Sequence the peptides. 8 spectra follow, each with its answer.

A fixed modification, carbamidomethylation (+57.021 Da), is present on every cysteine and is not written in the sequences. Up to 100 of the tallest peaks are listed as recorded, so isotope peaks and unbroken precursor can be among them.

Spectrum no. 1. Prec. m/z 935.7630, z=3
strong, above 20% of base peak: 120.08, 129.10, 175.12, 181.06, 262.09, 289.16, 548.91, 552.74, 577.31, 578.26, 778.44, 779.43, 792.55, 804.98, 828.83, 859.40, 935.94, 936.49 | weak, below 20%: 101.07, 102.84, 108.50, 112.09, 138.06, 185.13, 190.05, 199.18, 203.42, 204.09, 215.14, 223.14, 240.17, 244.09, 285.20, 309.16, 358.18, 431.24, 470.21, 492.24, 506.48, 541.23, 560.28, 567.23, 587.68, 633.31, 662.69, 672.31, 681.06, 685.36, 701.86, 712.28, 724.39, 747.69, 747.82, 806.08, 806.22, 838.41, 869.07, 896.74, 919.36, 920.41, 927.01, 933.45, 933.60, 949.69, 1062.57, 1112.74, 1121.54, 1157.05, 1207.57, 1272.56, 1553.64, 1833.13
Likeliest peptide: NM(+15.99)MTAFNNESGVDTSQGQVPLHQQR
ID confidence: fairly confident, 85%
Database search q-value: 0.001
Protein: Protein YIPF (Tb09.160.0840, Q38FV3)
Position in protein: 156-180
Order not fixed by the main ion series: N1-M2, M3-F6, E9-Q16, G17-V19, P20-H22
Ion assignments:
ion	m/z
y1 +R	175.12
y3 +QQ	431.24
y6 +PLH	778.44
y9 +GQV	1062.57
y17++	933.45
b2 +NM(+15.99)	262.09
b6	712.28
immonium Q	101.07
immonium R-NH3	112.09
immonium F	120.08

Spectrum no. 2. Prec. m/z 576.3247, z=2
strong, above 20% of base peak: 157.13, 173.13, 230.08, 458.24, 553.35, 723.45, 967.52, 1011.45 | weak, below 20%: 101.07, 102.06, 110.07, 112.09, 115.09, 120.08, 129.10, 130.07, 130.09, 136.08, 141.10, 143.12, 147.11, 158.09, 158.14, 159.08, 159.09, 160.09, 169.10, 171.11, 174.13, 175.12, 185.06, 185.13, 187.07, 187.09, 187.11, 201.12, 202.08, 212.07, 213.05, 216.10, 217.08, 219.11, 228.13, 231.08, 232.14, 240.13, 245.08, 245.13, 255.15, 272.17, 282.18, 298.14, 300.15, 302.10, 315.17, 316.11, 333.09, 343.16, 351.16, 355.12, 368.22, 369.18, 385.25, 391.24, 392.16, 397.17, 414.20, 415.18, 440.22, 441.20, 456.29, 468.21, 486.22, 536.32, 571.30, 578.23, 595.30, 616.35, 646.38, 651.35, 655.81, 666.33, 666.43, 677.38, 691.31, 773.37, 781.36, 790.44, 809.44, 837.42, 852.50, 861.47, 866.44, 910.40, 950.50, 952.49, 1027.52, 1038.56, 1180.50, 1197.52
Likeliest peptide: LADEGLPALPR
ID confidence: confident, 99%
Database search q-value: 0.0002
Protein: Glycerol-3-phosphate dehydrogenase [NAD(+)], glycosomal (GPD, P90593)
Position in protein: 340-350
Order not fixed by the main ion series: none
Ion assignments:
ion	m/z
y1 +R	175.12
y2 +P	272.17
y3 +L	385.25
y4 +A	456.29
y5 +P	553.35
y6 +L	666.43
y7 +G	723.45
y8 +E	852.50
y9 +D	967.52
y10 +A	1038.56
b2 +LA	185.13
b3 +D	300.15
b5 +EG	486.22
y1-NH3	158.09
y2-NH3	255.15
y5-NH3	536.32
y9-NH3	950.50
b5-H2O	468.21
a2	157.13
int. PA-CO	141.10
int. GL-CO	143.12
int. AD-CO	159.08
int. PA	169.10
int. GL	171.11
int. AD	187.07
int. DE-CO	217.08
int. DE	245.08
int. LPA	282.18
int. DEG	302.10
int. ADE	316.11
int. DEGL	415.18
immonium E	102.06
immonium R-NH3	112.09
a2 isotope	158.14

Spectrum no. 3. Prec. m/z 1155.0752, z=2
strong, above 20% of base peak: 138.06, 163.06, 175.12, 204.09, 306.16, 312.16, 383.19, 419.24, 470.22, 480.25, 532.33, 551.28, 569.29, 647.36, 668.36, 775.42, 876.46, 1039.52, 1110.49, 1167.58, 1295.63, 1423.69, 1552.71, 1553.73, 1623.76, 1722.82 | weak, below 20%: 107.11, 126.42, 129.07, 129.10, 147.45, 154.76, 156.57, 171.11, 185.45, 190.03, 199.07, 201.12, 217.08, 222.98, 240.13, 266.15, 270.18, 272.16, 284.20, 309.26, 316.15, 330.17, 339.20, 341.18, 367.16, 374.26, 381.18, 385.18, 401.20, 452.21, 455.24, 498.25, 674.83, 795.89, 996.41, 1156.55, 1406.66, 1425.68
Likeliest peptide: ESLASVVAEQQQYTQDIIMR
ID confidence: confident, 99%
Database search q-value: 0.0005
Protein: Uncharacterized protein (Tb10.61.3130, Q388M0)
Position in protein: 30-49
Order not fixed by the main ion series: E1-S2, S5-V6
Ion assignments:
ion	m/z
y1 +R	175.12
y2 +M	306.16
y3 +I	419.24
y4 +I	532.33
y5 +D	647.36
y6 +Q	775.42
y7 +T	876.46
y8 +Y	1039.52
y9 +Q	1167.58
y10 +Q	1295.63
y11 +Q	1423.69
y12 +E	1552.71
y13 +A	1623.76
y14 +V	1722.82
b2 +ES	217.08
b3 +L	330.17
b4 +A	401.20
y11-NH3	1406.66
b2-H2O	199.07
b3-H2O	312.16
b4-H2O	383.19
b5-H2O	470.22
b6-H2O	569.29
b7-H2O	668.36
int. VA	171.11
int. SL	201.12
int. VVA	270.18
int. SLA	272.16

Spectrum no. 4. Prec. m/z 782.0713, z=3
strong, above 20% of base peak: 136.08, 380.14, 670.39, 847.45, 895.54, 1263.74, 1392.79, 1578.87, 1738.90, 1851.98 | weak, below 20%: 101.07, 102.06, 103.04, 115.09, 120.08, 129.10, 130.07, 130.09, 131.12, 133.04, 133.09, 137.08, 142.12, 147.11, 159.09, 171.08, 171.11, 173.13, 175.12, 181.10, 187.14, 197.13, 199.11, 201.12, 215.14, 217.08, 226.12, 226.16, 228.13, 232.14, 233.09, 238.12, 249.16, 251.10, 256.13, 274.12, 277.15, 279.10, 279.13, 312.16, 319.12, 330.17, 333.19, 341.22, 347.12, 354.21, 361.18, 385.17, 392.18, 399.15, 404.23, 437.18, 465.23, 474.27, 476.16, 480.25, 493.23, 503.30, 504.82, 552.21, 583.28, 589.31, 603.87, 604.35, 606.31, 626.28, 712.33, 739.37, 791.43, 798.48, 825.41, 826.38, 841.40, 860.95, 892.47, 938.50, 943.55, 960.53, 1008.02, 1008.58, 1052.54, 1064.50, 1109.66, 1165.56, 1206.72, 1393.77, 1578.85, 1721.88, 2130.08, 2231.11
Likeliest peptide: ITDYLCWEGPTIPKPVLEGR
ID confidence: confident, 99%
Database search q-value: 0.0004
Order not fixed by the main ion series: P15-V16
Ion assignments:
ion	m/z
y1 +R	175.12
y2 +G	232.14
y3 +E	361.18
y3++	181.10
y4 +L	474.27
y6 +PV	670.39
y7 +K	798.48
y8 +P	895.54
y9++ +I	504.82
y10 +T	1109.66
y11 +P	1206.72
y11++	603.87
y12 +G	1263.74
y13 +E	1392.79
y14 +W	1578.87
y15 +C	1738.90
y16 +L	1851.98
y17++ +Y	1008.02
y18 +D	2130.08
y19 +T	2231.11
b2 +IT	215.14
b3 +D	330.17
b4 +Y	493.23
b5 +L	606.31
y15-NH3	1721.88
y15-H2O++	860.95
b2-H2O	197.13
b3-H2O	312.16
a2	187.14
a4	465.23
int. PT-CO	171.11
int. PT	199.11
int. TD	217.08
int. PK	226.16
int. GPT-H2O	238.12
int. YL-CO	249.16
int. DY-CO	251.10
int. GPT	256.13
int. LC	274.12
int. YL	277.15
int. DY	279.10
int. CW-CO	319.12
int. CW	347.12
int. TDY	380.14
int. EGPT	385.17
int. DYL	392.18
int. CWE	476.16
int. DYLC	552.21
immonium E	102.06
immonium C(cam)	133.04
immonium Y	136.08
immonium W	159.09
immonium Y isotope	137.08

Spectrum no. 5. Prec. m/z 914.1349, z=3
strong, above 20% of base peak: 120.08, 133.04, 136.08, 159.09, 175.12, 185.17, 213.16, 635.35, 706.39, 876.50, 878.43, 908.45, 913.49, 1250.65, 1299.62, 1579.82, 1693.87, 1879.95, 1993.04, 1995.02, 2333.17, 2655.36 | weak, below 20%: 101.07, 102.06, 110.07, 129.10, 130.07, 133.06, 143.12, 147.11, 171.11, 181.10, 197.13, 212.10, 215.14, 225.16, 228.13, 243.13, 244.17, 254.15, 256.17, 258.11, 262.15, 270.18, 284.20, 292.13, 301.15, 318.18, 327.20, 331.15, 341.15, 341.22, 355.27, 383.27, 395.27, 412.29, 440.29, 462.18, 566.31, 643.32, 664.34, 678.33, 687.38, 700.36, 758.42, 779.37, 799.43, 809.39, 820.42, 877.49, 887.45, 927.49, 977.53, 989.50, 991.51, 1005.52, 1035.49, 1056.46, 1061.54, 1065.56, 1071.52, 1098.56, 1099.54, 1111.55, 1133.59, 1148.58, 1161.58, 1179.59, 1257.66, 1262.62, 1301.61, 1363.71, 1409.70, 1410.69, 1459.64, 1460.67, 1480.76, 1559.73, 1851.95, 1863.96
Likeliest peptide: VLIGLGVGILCSVCPMYVNENAHPK
ID confidence: fairly confident, 90%
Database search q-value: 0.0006
Order not fixed by the main ion series: V1-L2, I3-G4, L5-V13, P15-M16, Y17-V18, N19-E20, N21-H23
Ion assignments:
ion	m/z
y1 +K	147.11
y2 +P	244.17
y5 +NAH	566.31
y7 +NE	809.39
y9 +YV	1071.52
y11 +PM	1299.62
y12 +C	1459.64
y21++	1179.59
b2 +VL	213.16
b4 +IG	383.27
y1-H2O	129.10
y6-NH3	678.33
a2	185.17
a4	355.27
immonium E	102.06
immonium H	110.07
immonium C(cam)	133.04
immonium Y	136.08

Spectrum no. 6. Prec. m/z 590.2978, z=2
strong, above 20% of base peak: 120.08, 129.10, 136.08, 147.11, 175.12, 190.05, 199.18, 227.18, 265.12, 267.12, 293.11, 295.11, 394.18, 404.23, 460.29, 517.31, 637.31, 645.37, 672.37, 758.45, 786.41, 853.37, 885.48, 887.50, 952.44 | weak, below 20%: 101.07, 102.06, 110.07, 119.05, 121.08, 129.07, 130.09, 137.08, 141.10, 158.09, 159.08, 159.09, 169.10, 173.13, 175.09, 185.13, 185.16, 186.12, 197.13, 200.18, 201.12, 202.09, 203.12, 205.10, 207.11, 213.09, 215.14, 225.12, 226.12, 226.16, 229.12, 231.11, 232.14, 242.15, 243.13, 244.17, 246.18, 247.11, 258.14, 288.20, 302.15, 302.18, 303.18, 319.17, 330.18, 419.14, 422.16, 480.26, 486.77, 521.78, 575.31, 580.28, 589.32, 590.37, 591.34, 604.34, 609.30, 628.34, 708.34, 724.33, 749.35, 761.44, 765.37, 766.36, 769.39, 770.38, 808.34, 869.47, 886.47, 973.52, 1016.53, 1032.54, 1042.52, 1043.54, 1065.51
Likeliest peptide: M(+15.99)FVNPDALTR
ID confidence: confident, 98%
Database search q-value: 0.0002
Protein: TRAF3-interacting protein 1 C-terminal domain-containing protein (Tb10.70.7880, Q38CJ3)
Position in protein: 576-585
Order not fixed by the main ion series: A7-T9
Ion assignments:
ion	m/z
y1 +R	175.12
y4 +ALT	460.29
y5 +D	575.31
y6 +P	672.37
y7 +N	786.41
y8 +V	885.48
y9 +F	1032.54
b2 +M(+15.99)F	295.11
b3 +V	394.18
y1-NH3	158.09
y7-NH3	769.39
b2-CH4SO	231.11
b3-CH4SO	330.18
a2	267.12
immonium F	120.08
immonium F isotope	121.08

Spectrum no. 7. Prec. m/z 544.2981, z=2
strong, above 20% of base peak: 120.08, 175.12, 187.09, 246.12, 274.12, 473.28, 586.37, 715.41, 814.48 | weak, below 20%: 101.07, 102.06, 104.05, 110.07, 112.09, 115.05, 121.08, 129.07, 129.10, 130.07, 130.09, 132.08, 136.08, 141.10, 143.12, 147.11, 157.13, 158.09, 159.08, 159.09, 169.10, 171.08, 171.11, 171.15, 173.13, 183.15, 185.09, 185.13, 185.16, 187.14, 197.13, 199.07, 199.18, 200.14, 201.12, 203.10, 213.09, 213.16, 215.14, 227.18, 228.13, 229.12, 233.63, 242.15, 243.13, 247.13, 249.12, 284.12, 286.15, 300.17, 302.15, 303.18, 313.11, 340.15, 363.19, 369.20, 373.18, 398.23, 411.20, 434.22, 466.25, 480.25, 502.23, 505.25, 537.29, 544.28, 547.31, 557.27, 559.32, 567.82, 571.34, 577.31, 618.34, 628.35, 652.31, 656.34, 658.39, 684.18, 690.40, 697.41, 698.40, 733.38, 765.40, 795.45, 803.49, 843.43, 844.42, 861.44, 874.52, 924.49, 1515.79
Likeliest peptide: SWVELGLQR
ID confidence: confident, 99%
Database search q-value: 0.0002
Protein: Nucleoside-diphosphate kinase (Tb10.6k15.3460, Q38AP0)
Position in protein: 1196-1204
Order not fixed by the main ion series: S1-W2, G6-L7
Ion assignments:
ion	m/z
y1 +R	175.12
y2 +Q	303.18
y4 +GL	473.28
y5 +L	586.37
y6 +E	715.41
y7 +V	814.48
b2 +SW	274.12
b3 +V	373.18
b4 +E	502.23
y1-NH3	158.09
y2-NH3	286.15
a2	246.12
int. LG-CO	143.12
int. LG	171.11
int. VE-CO	201.12
int. EL-CO	215.14
int. VE	229.12
int. LQ	242.15
int. EL	243.13
immonium Q	101.07
immonium E	102.06
immonium R-NH3	112.09
immonium W	159.09
a2 isotope	247.13

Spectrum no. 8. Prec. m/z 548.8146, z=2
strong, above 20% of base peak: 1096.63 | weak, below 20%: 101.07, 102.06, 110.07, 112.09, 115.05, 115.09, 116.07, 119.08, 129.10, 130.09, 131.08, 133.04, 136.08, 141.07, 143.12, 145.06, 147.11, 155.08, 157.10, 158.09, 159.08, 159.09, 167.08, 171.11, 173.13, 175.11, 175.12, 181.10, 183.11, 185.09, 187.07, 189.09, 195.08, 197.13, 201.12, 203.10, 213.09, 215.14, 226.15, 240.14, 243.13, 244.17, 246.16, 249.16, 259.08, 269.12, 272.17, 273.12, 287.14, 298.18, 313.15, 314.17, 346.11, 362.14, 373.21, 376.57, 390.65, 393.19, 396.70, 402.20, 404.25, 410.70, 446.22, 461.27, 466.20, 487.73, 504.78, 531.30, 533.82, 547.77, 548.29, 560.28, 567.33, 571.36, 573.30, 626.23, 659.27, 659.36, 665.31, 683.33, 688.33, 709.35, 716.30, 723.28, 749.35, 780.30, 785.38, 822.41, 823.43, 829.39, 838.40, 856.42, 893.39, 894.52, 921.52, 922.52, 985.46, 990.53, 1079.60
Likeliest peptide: ASGGPRPLSVR
ID confidence: fairly confident, 90%
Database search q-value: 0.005
Protein: Uncharacterized protein (Tb10.61.2220, Q388F3)
Position in protein: 179-189
Order not fixed by the main ion series: A1-S2, P5-R6, P7-S9
Ion assignments:
ion	m/z
y1 +R	175.12
y5	571.36
b2 +AS	159.08
b4 +GG	273.12
b9	823.43
b10 +V	922.52
y1-NH3	158.09
y7-NH3++	404.25
y9-NH3	921.52
y9-NH3++	461.27
y10-NH3++	504.78
b2-H2O	141.07
a2	131.08
a10	894.52
prec	1096.63
immonium R-NH3	112.09

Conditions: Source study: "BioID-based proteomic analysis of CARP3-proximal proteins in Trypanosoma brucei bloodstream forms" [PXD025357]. The origin of the sample is Trypanosoma brucei. Enzyme used for proteolysis: trypsin. The mass spectrometer was Q Exactive. The software merged each recognised isotope cluster into one peak at charge 1.